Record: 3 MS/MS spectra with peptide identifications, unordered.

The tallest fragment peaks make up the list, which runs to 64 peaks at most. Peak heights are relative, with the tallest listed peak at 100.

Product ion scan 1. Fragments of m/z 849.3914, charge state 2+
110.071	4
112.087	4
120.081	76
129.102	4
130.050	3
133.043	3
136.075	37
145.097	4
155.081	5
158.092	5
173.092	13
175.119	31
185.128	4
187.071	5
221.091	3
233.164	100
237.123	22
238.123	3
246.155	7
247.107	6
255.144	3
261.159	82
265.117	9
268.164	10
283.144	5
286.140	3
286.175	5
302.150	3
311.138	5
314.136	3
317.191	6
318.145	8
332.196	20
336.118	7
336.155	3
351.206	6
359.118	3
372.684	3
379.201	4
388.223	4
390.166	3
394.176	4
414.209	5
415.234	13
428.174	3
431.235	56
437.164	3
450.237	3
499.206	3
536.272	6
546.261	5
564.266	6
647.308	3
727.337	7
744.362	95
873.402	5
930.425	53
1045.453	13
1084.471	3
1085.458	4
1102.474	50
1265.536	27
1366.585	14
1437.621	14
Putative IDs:
#1 FLATYGDGEPTDNAAR	0.99
Fragment ions:
112.087 → immonium R-NH3
120.081 → immonium F
136.075 → immonium Y
145.097 → int. AT-CO
155.081 → int. AT-H2O
158.092 → y1-NH3
173.092 → int. AT
175.119 → y1
185.128 → int. LA
187.071 → int. GE
221.091 → int. YG
233.164 → a2
237.123 → int. TY-CO
246.155 → y2
247.107 → int. TY-H2O
261.159 → b2
265.117 → int. TY
268.164 → int. LAT-H2O
286.175 → int. LAT
314.136 → int. PTD
317.191 → y3
318.145 → int. ATY-H2O
332.196 → b3
336.118 → int. YGD
336.155 → int. ATY
359.118 → int. GDGE
414.209 → y4-NH3
415.234 → b4-H2O
428.174 → int. PTDN
431.235 → y4
437.164 → int. TYGD
546.261 → y5
647.308 → y6
727.337 → y7-NH3
744.362 → y7
873.402 → y8
930.425 → y9
1045.453 → y10
1084.471 → y11-H2O
1102.474 → y11
1265.536 → y12
1366.585 → y13
1437.621 → y14

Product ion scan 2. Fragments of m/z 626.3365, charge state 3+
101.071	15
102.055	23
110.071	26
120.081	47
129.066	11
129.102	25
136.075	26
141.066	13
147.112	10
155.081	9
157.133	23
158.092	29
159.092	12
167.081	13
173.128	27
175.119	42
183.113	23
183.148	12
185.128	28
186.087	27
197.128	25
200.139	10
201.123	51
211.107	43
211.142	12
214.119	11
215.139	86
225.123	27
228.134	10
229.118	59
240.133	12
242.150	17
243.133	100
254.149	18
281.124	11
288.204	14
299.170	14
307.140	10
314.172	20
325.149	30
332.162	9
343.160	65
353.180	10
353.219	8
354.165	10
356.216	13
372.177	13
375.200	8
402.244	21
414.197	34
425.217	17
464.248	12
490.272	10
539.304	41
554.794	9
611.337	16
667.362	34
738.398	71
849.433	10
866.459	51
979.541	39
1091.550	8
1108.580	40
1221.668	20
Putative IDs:
#1 [+27.9949]-TVNALEIELQAQHNLR	0.85
Fragment ions:
101.071 → immonium Q
102.055 → a1
110.071 → immonium H
157.133 → int. AL-CO
158.092 → y1-NH3
175.119 → y1
185.128 → int. AL
186.087 → int. NA
200.139 → int. NL-CO
201.123 → a2
211.107 → b2-H2O
214.119 → int. VN
215.139 → int. LE-CO
225.123 → int. LE-H2O
228.134 → int. NL
229.118 → b2
242.150 → int. LQ
243.133 → int. LE
288.204 → y2
299.170 → int. NAL
314.172 → int. ALE
325.149 → b3-H2O
343.160 → b3
354.165 → int. EIE-H2O
356.216 → int. LEI
372.177 → int. EIE
402.244 → y3
414.197 → b4
425.217 → y7-NH3²⁺
490.272 → y8²⁺
539.304 → y4
554.794 → y9²⁺
611.337 → y10²⁺
667.362 → y5
738.398 → y6
849.433 → y7-NH3
866.459 → y7
979.541 → y8
1091.550 → y9-NH3
1108.580 → y9
1221.668 → y10

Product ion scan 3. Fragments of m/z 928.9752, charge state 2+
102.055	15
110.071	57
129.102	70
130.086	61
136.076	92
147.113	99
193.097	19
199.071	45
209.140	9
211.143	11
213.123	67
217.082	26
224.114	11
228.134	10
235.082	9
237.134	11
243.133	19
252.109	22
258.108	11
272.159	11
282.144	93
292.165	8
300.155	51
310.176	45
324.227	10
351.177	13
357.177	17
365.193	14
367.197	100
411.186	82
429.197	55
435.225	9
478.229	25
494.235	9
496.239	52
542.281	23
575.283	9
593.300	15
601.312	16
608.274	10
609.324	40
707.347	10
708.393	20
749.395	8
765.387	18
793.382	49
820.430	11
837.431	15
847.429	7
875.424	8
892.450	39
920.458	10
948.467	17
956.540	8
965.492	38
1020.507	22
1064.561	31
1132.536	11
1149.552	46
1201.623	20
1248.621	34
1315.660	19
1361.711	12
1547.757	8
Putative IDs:
#1 [+27.9949]-LASELNHVQEVLEGYK	0.90
Fragment ions:
102.055 → immonium E
110.071 → immonium H
129.102 → y1-H2O
130.086 → y1-NH3
136.076 → immonium Y
147.113 → y1
199.071 → int. SE-H2O
209.140 → int. HV-CO
213.123 → b2
217.082 → int. SE
224.114 → int. NH-CO
228.134 → int. LN
237.134 → int. HV
243.133 → int. EL
252.109 → int. NH
258.108 → int. QE
272.159 → a3
282.144 → b3-H2O
292.165 → y2-H2O
300.155 → b3
310.176 → y2
351.177 → int. NHV
357.177 → int. ELN
365.193 → int. LNH
367.197 → y3
411.186 → b4-H2O
429.197 → b4
478.229 → y4-H2O
494.235 → int. ELNH
496.239 → y4
542.281 → b5
575.283 → b10²⁺
601.312 → y10²⁺
609.324 → y5
708.393 → y6
765.387 → b14-H2O²⁺
793.382 → b7
837.431 → y7
875.424 → b8-NH3
892.450 → b8
920.458 → parent-NH3²⁺
948.467 → y8-NH3
965.492 → y8
1020.507 → b9
1064.561 → y9
1149.552 → b10
1201.623 → y10
1248.621 → b11
1315.660 → y11
1361.711 → b12
1547.757 → b14

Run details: Proteins were proteolysed with trypsin. Note that the instrument was Q Exactive.